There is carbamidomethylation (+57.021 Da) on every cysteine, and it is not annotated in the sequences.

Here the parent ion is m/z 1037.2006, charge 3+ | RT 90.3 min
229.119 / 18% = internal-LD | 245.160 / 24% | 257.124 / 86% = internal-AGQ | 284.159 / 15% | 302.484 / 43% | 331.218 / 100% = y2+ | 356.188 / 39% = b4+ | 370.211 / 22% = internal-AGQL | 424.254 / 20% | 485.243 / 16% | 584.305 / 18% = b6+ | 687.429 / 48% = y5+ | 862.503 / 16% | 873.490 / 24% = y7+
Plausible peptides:
1. VAGQLDLGFVYVDGSTVGEITDADLKDRR, low, 60%
2. anything else, low, 40%
Neutral mass: 3108.580 Da

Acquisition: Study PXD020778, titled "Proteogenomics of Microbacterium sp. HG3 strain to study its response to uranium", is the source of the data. Biological source: Microbacterium sp. Sample conditions: strain: HG3. Cleavage enzyme: trypsin. Data were collected on Q Exactive HF.